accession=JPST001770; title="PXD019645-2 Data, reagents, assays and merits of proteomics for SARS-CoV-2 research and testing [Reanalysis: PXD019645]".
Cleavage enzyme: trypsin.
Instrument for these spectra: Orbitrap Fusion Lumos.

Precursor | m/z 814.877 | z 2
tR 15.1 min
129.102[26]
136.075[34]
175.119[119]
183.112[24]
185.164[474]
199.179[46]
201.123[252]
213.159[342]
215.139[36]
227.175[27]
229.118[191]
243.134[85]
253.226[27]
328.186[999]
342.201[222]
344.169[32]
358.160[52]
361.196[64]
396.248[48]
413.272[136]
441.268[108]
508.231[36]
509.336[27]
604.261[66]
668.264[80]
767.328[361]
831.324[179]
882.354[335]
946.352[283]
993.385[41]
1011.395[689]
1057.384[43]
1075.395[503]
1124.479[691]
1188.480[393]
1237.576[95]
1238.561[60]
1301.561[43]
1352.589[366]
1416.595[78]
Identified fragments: y1 at 175.119, y2 at 361.196, y3 at 508.231, y4 at 668.264, y5 at 831.324, y6 at 946.352, y7 at 1075.395, y8 at 1188.480, y9 at 1301.561, y10 at 1416.595, b2 at 213.159, b3 at 328.186, b4 at 441.268, y2-NH3 at 344.169, y4-CH4SO at 604.261, y5-CH4SO at 767.328, y6-CH4SO at 882.354, y7-CH4SO at 1011.395, y7-H2O at 1057.384, y8-CH4SO at 1124.479, y10-CH4SO at 1352.589, a2 at 185.164, a4 at 413.272, int. IL-CO at 199.179, int. LD-CO at 201.123, int. LE-CO at 215.139, int. IL at 227.175, int. LD at 229.118, int. LE at 243.134, int. LDI at 342.201, int. LED at 358.160, Y immonium at 136.075
Proposed peptide: VLDILEDYC[+57.0215]M[+15.9949]WR
Conf.: 0.99
Theoretical neutral mass: 1627.7375 Da; Intensity explained: 95%; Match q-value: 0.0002